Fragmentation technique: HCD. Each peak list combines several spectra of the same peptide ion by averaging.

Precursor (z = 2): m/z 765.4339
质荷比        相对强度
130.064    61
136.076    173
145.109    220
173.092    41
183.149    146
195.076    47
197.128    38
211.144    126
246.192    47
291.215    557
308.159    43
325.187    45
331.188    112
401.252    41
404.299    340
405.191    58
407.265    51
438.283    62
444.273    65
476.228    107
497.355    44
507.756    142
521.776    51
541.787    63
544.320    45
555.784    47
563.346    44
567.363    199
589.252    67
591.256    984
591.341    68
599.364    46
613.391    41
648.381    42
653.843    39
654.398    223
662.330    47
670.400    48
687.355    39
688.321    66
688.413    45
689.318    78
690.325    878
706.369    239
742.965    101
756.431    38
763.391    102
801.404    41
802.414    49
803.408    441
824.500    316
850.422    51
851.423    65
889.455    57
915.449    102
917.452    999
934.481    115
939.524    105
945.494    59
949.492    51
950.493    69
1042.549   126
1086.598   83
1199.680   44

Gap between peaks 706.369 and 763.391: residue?
Observed difference: 57.022. Matching residue: glycine (G). Residue mass: 57.021.

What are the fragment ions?
291.215  y1+
404.299  y2+
567.363  y3+
654.398  y4+
824.500  y6+
939.524  y7+
1086.598  y8+
1199.680  y9+
331.188  b1+
444.273  b2+
591.341  b3+
706.369  b4+
763.391  b5+
945.494  b7-H2O+
563.346  a3+
756.431  precursor-H2O++
136.076  imm. Y
145.109  intact tag

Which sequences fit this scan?
[iTRAQ4plex]-WLFDGLSYLK[iTRAQ4plex] [very strong]

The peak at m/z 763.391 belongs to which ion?
The annotation at m/z 763.391 is b5+, which stands for the first 5 residues (WLFDG), charge 1+.

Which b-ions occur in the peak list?
b1, b2, b3, b4 and b5.